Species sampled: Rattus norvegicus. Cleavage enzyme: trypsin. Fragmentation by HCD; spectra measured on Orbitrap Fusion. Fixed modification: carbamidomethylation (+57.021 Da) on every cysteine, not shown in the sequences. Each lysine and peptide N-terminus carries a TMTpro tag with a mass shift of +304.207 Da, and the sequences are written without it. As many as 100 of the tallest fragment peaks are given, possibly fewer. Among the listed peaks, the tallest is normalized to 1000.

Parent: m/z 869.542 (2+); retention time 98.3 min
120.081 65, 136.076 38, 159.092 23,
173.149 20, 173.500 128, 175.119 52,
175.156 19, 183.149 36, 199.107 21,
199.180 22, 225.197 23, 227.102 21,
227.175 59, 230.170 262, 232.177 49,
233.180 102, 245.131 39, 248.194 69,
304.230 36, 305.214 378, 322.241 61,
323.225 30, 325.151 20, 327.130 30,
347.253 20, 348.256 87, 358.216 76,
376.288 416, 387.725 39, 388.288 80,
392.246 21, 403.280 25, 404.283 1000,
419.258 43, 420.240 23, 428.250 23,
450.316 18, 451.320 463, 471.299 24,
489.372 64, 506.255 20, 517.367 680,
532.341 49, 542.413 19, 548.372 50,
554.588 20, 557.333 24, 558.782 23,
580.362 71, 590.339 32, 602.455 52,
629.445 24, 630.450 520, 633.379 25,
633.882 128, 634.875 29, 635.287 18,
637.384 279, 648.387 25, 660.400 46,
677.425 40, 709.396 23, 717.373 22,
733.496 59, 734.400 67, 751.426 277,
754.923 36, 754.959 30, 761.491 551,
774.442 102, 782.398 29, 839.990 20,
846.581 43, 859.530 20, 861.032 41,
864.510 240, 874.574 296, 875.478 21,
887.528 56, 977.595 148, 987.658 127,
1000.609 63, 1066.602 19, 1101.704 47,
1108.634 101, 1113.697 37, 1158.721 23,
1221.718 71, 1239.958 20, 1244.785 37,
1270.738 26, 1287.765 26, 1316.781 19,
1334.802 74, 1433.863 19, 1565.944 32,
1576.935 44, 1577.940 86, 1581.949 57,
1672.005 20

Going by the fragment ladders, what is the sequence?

A precursor at m/z 869.542 with charge 2+ means a neutral mass of 1737.069 Da.

Here is the y series, read from the C-terminus and starting from water plus a proton (19.018):
y1 451.320: +432.302 = K(+304.21)
y2 580.362: +129.042 = E
y3 637.384: +57.022 = G
y4 751.426: +114.042 = N
y5 864.510: +113.084 = L/I
y6 977.595: +113.085 = L/I
y7 1108.634: +131.039 = M
y8 1221.718: +113.084 = L/I
y9 1334.802: +113.084 = L/I
Remainder from the last y ion to MH+: 403.27 = V with the terminal +304.21

b series, read from the N-terminus, beginning at a proton (1.007):
b1 404.283: +403.276 = V with the terminal +304.21
b2 517.367: +113.084 = L/I
b3 630.450: +113.083 = L/I
b4 761.491: +131.041 = M
b5 874.574: +113.083 = L/I
b6 987.658: +113.084 = L/I
b7 1101.704: +114.046 = N
b8 1158.721: +57.017 = G
b9 1287.765: +129.044 = E
Subtract the last b ion from the whole peptide (MH+, less water): 432.30 = K(+304.21)

The matching sequence is VIIMILNGEK, which has a calculated mass of 1737.072 Da. The ladders do not distinguish L from I.

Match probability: 99%
Peak annotations:
404.283  b1+
517.367  b2+
761.491  b4+
630.450  b3+
451.320  y1+
376.288  a1+
305.214  cleaved tag
874.574  b5+
637.384  y3+
751.426  y4+
864.510  y5+
977.595  y6+
987.658  b6+
1108.634  y7+
358.216  int(IIM)
1334.802  y9+
1221.718  y8+
580.362  y2+
734.400  y4-NH3+
489.372  a2+
227.175  int(II)
733.496  a4+
602.455  a3+
1101.704  b7+
846.581  a5+
861.032  prec-NH3++
245.131  int(IM)
1270.738  b9-NH3+
1287.765  b9+
471.299  int(IIMI)
1158.721  b8+
199.180  int(II-CO)
1316.781  y9-H2O+